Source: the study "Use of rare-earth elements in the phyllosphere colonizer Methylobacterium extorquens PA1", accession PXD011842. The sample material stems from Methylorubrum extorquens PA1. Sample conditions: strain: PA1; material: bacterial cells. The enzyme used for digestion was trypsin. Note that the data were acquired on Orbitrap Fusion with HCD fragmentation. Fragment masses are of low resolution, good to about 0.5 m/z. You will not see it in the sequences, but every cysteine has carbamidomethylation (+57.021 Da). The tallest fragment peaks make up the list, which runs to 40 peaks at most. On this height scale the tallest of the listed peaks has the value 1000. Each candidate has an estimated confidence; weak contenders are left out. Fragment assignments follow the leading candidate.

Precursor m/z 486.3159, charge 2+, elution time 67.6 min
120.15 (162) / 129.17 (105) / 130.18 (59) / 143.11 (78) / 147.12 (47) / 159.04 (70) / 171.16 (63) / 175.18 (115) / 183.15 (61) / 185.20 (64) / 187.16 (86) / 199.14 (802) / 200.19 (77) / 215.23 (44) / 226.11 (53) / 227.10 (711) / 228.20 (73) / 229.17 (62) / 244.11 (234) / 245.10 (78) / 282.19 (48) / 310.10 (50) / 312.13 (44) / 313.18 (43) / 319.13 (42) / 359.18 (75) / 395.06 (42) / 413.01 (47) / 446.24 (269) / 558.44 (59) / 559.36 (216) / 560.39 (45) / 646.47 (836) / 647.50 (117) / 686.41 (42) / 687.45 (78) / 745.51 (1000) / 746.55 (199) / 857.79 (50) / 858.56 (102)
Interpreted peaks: 175.18 -> y1, 359.18 -> y3, 446.24 -> y4, 559.36 -> y5, 646.47 -> y6, 745.51 -> y7, 858.56 -> y8, 227.10 -> b2, 199.14 -> a2, 560.39 -> y5 M+1, 647.50 -> y6 M+1, 746.55 -> y7 M+1
Putative IDs:
1. LLVSLSALR, probability 0.99
PTMs: none
Chemical formula: C44H82N12O12
Share of listed intensity explained: 70%
Bonds covered: 7 of 8
Measured neutral mass: 970.617 Da